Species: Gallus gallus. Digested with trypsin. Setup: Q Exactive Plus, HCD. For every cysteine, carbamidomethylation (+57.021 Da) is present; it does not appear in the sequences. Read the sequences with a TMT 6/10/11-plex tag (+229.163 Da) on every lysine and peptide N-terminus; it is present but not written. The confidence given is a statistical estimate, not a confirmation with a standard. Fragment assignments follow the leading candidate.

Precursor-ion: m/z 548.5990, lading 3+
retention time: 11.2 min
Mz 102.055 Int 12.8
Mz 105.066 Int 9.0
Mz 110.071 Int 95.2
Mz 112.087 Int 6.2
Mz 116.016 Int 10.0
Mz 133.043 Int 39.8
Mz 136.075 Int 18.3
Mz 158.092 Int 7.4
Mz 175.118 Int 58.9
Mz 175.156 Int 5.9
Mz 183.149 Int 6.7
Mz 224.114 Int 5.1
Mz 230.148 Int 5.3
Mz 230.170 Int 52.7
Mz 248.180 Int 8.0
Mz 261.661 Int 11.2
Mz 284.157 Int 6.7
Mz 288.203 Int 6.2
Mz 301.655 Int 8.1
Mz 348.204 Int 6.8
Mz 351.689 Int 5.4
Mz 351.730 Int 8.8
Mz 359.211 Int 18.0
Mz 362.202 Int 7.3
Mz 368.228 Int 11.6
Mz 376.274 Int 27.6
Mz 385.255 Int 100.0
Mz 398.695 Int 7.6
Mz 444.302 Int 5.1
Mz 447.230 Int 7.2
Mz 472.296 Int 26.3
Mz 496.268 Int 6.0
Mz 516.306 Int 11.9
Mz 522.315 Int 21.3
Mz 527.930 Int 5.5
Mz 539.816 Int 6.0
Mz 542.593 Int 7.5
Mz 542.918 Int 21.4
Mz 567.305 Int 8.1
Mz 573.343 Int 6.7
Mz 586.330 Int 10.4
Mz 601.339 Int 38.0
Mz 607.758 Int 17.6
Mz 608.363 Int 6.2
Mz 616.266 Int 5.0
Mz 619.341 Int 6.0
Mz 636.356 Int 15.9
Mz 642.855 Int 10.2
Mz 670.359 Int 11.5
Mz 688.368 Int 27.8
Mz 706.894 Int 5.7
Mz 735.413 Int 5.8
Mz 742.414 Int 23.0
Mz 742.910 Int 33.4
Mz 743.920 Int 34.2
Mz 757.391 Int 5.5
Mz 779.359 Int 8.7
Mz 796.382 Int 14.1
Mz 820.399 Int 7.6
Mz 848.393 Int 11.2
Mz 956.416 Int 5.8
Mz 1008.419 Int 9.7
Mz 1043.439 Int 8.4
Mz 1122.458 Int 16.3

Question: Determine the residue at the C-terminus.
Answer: Arginine [R].

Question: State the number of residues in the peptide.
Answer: 11 residues in total.

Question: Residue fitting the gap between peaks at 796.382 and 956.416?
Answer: The gap equals 160.034 and corresponds to cysteine (C) with carbamidomethylation, which has a residue mass of 160.031.

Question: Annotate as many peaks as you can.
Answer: 175.12 y1, 288.20 y2, 385.26 y3, 522.32 y4, 261.66 y4++, 636.36 y5, 796.38 y6, 398.70 y6++, 956.42 y7, 1043.44 y8, 359.21 b1, 472.30 b2, 601.34 b3, 688.37 b4, 848.39 b5, 1008.42 b6, 1122.46 b7, 158.09 y1-NH3, 368.23 y3-NH3, 779.36 y6-NH3, 670.36 b4-H2O, 444.30 a2, 573.34 a3, 820.40 a5, 542.59 parent-H2O+++, 542.92 parent-NH3+++, 348.20 HPL internal, 102.06 imm. E, 110.07 imm. H, 112.09 imm. R-NH3, 133.04 imm. C(cam), 230.17 intact tag

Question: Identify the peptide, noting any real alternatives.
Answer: ELESCCNHPLR, near certain